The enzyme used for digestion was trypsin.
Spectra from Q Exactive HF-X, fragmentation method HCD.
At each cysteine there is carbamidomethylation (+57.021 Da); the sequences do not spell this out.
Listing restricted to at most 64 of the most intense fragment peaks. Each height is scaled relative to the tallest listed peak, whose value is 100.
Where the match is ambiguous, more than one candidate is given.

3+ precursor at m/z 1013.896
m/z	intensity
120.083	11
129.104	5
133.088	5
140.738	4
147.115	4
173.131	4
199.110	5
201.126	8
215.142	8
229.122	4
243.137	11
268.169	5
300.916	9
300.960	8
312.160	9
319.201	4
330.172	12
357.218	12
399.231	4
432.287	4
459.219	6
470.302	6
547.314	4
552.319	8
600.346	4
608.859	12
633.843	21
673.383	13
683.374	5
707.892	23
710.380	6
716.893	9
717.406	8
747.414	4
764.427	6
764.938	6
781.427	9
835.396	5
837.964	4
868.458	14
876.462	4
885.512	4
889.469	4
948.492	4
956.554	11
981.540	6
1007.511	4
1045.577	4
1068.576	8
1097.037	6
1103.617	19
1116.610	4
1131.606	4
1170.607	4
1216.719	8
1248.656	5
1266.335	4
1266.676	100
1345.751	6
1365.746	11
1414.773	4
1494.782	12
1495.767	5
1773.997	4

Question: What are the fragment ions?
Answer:
* 147.115 = y1
* 319.201 = y3
* 432.287 = y4
* 547.314 = y5
* 710.380 = y6
* 781.427 = y7
* 868.458 = y8
* 981.540 = y9
* 1068.576 = y10
* 1266.676 = y12
* 633.843 = y12(2+)
* 1365.746 = y13
* 683.374 = y13(2+)
* 1494.782 = y14
* 215.142 = b2
* 357.218 = b4
* 470.302 = b5
* 885.512 = b9
* 956.554 = b10
* 1103.617 = b11
* 552.319 = b11(2+)
* 1216.719 = b12
* 608.859 = b12(2+)
* 1345.751 = b13
* 673.383 = b13(2+)
* 716.893 = b14(2+)
* 837.964 = b16(2+)
* 1773.997 = b17
* 129.104 = y1-18
* 201.126 = y2-17
* 1248.656 = y12-18
* 268.169 = b3-18
* 399.231 = b8-17(2+)
* 600.346 = b12-17(2+)
* 1414.773 = b14-18
* 707.892 = b14-18(2+)
* 764.427 = b15-18(2+)
* 764.938 = b15-17(2+)
* 199.110 = int PT
* 229.122 = int ID
* 243.137 = int LE
* 312.160 = int LES-18
* 330.172 = int LES
* 120.083 = imm. F

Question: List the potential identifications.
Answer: ITAAIDKTAAFLESLEVPTSLSAYDLTAK
How sure: firm, 99%

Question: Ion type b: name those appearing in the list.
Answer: b2, b4, b5, b9, b10, b11, b12, b13, b14, b16 and b17.